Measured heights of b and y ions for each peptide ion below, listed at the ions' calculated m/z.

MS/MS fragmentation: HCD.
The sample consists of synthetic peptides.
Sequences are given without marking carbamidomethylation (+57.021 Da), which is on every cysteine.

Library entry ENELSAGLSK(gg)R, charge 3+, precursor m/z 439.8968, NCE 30
175.119(13%) = y1
244.093(10%) = b2
252.648(4%) = y3^2+
309.190(13%) = y4^2+
337.701(11%) = y5^2+
373.135(6%) = b3
373.219(12%) = y6^2+
416.735(8%) = y7^2+
417.257(16%) = y2
473.277(3%) = y8^2+
504.289(100%) = y3
537.799(2%) = y9^2+
572.286(2%) = b10^2+
573.251(2%) = b5
617.373(31%) = y4
674.394(70%) = y5
745.432(20%) = y6
832.464(20%) = y7

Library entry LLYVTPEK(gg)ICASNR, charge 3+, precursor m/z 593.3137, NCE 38
175.119(13%) = y1
227.175(44%) = b2
289.162(6%) = y2
304.134(2%) = y5^2+
376.194(17%) = y3
390.239(11%) = b3
447.231(31%) = y4
481.745(7%) = y7^2+
546.267(2%) = y8^2+
594.793(79%) = y9^2+
607.262(100%) = y5
645.317(15%) = y10^2+
720.346(73%) = y6
962.484(41%) = y7
1091.526(28%) = y8
1188.579(65%) = y9
1289.627(13%) = y10
1388.695(2%) = y11

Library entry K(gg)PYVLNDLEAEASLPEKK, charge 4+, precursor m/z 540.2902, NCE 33
147.113(11%) = y1
275.208(24%) = y2
340.198(12%) = b2
386.732(7%) = y7^2+
404.250(3%) = y3
415.232(2%) = b6^2+
451.253(4%) = y8^2+
472.745(6%) = b7^2+
486.772(17%) = y9^2+
501.303(73%) = y4
503.261(29%) = b3
551.293(16%) = y10^2+
602.330(100%) = b4
607.835(13%) = y11^2+
614.387(13%) = y5
665.348(13%) = y12^2+
701.419(30%) = y6
715.414(29%) = b5
722.370(19%) = y13^2+
772.456(35%) = y7
778.912(4%) = y14^2+
829.457(5%) = b6
901.499(23%) = y8
944.484(22%) = b7
972.536(31%) = y9
1057.568(3%) = b8
1101.579(16%) = y10
1214.663(2%) = y11

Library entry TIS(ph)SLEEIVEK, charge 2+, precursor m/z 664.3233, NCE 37
147.113(100%) = y1
215.139(72%) = b2
276.155(64%) = y2
375.224(95%) = y3
488.308(51%) = y4
617.350(64%) = y5
746.393(96%) = y6
946.509(40%) = y8
1113.508(27%) = y9

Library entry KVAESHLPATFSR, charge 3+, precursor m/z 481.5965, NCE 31
175.119(5%) = y1
262.151(1%) = y2
326.674(24%) = b6^2+
339.682(33%) = y6^2+
383.216(5%) = b7^2+
396.224(2%) = y7^2+
409.219(3%) = y3
428.250(1%) = b4
464.754(2%) = y8^2+
508.270(3%) = y9^2+
510.267(17%) = y4
515.282(3%) = b5
581.304(15%) = y5
608.309(10%) = y11^2+
652.341(31%) = b6
657.844(5%) = y12^2+
678.357(100%) = y6
765.425(9%) = b7
791.441(6%) = y7
928.500(1%) = y8

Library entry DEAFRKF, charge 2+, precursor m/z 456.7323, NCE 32
166.086(25%) = y1
245.077(45%) = b2
294.181(6%) = y2
299.179(3%) = y4^2+
316.114(6%) = b3
334.698(21%) = y5^2+
399.219(8%) = y6^2+
450.282(11%) = y3
597.351(42%) = y4
668.388(100%) = y5
747.378(7%) = b6
797.430(6%) = y6

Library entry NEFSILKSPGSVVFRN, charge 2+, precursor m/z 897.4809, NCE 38
133.061(3%) = y1
244.093(100%) = b2
289.162(4%) = y2
391.161(56%) = b3
436.230(7%) = y3
438.240(2%) = y8^2+
478.193(34%) = b4
535.299(6%) = y4
545.804(3%) = y10^2+
591.277(4%) = b5
634.367(4%) = y5
704.361(3%) = b6
721.399(3%) = y6
778.421(9%) = y7
840.459(3%) = y15^2+
875.473(84%) = y8
919.488(5%) = b8
962.505(90%) = y9
1073.563(17%) = b10
1090.600(69%) = y10
1203.684(51%) = y11
1316.769(12%) = y12
1403.801(16%) = y13
1550.869(5%) = y14

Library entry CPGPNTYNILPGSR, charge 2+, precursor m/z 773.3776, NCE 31
175.119(6%) = y1
258.091(9%) = b2
315.112(24%) = b3
319.172(4%) = y3
416.225(100%) = y4
529.309(39%) = y5
616.325(12%) = y11^2+
642.393(16%) = y6
644.836(9%) = y12^2+
693.362(37%) = y13^2+
756.436(37%) = y7
904.362(2%) = b8
919.500(35%) = y8
1017.446(4%) = b9
1020.547(22%) = y9
1130.530(6%) = b10
1134.590(11%) = y10
1231.643(27%) = y11
1288.664(35%) = y12
1385.717(2%) = y13

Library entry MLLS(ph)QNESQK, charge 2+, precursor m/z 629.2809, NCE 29
147.113(21%) = y1
245.132(100%) = b2
275.171(9%) = y2
358.216(10%) = b3
362.203(27%) = y3
491.246(13%) = y4
507.219(8%) = y8^2+
563.761(12%) = y9^2+
605.289(28%) = y5
733.348(16%) = y6
900.346(57%) = y7
1013.430(25%) = y8
1126.514(8%) = y9

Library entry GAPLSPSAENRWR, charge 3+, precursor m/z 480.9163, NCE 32
129.066(4%) = b2
175.119(4%) = y1
226.119(2%) = b3
316.175(5%) = y4^2+
361.198(1%) = y2
416.215(1%) = y6^2+
459.731(2%) = y7^2+
508.257(36%) = y8^2+
551.773(100%) = y9^2+
608.315(52%) = y10^2+
631.342(2%) = y4
656.841(30%) = y11^2+

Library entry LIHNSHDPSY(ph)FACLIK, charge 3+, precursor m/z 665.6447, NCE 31
147.113(28%) = y1
227.175(13%) = b2
260.197(14%) = y2
351.688(1%) = b6^2+
364.234(14%) = b3
373.281(7%) = y3
409.201(23%) = b7^2+
457.728(1%) = b8^2+
478.277(2%) = b4
501.244(5%) = b9^2+
533.312(9%) = y4
565.309(4%) = b5
589.769(100%) = y9^2+
604.349(10%) = y5
622.758(12%) = b10^2+
647.283(9%) = y10^2+
696.293(13%) = b11^2+
702.368(4%) = b6
715.812(8%) = y11^2+
731.811(16%) = b12^2+
751.417(18%) = y6
759.328(7%) = y12^2+
811.827(9%) = b13^2+
816.350(22%) = y13^2+
817.395(24%) = b7
868.369(1%) = b14^2+
884.879(56%) = y14^2+
941.421(3%) = y15^2+
994.447(11%) = y7
1081.479(12%) = y8
1178.532(35%) = y9
1293.558(7%) = y10
1462.615(4%) = b12
1517.649(1%) = y12

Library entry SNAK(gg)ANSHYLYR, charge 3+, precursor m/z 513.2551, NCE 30
175.119(18%) = y1
202.082(62%) = b2
273.119(12%) = b3
338.182(16%) = y2
376.198(16%) = y5^2+
419.714(12%) = y6^2+
451.266(30%) = y3
476.735(20%) = y7^2+
512.254(100%) = y8^2+
614.330(61%) = y4
633.323(69%) = y9^2+
668.841(99%) = y10^2+
700.337(6%) = b6
725.863(7%) = y11^2+
751.389(16%) = y5
838.421(22%) = y6
952.464(24%) = y7
1023.501(39%) = y8

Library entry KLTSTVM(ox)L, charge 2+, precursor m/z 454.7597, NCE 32
132.102(27%) = y1
242.186(8%) = b2
279.137(52%) = y2
315.695(2%) = b6^2+
343.234(8%) = b3
378.206(3%) = y3
430.266(3%) = b4
479.253(4%) = y4
531.314(39%) = b5
630.382(100%) = b6
777.417(11%) = b7